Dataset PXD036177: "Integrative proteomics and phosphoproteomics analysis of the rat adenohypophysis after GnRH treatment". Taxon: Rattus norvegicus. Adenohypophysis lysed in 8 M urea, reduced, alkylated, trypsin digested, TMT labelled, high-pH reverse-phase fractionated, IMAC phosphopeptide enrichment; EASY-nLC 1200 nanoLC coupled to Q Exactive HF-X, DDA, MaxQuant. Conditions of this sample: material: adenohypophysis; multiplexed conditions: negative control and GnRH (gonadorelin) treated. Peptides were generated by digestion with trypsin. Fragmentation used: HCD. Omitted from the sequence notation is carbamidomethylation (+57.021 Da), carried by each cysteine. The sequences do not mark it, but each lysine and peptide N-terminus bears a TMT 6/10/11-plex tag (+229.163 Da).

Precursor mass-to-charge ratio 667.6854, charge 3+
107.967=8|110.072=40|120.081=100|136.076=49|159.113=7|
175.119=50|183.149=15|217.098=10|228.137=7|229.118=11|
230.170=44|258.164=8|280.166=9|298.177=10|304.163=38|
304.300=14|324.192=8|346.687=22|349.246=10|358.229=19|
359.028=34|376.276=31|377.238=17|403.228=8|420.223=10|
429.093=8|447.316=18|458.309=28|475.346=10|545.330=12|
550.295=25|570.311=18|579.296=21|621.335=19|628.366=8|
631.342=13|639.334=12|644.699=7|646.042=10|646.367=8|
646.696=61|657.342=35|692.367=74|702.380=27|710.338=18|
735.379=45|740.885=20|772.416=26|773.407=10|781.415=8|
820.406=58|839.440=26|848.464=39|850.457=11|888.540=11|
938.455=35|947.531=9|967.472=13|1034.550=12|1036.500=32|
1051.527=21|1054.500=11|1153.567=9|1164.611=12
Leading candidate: QPDSYFSVLNAFLDR
Estimated confidence: near certain, 99%
PTMs: only the fixed ones; Molecular formula: C89[13C]4H138N21[15N]O27; Mass error: +6.9 ppm; Bonds covered: 12 of 14; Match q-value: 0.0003; From protein: Cysteine protease ATG4B (Atg4b, A0A0G2QC33); Organism: Rattus norvegicus; Neutral mass: 2000.034 Da; Residues the ladder does not order: P2-D3, L13-D14
Fragment matches:
y1: 175.12
y3: 403.23
y4: 550.30
y5: 621.34
y6: 735.38
y7: 848.46
y8: 947.53
y9: 1034.55
b1: 358.23
b3: 570.31
b4: 657.34
b5: 820.41
b6: 967.47
b7: 1054.50
b8: 1153.57
y10-NH3: 1164.61
b4-H2O: 639.33
b7-H2O: 1036.50
int LN: 228.14
int LD: 229.12
Imm-F: 120.08
Imm-Y: 136.08
whole tag: 230.17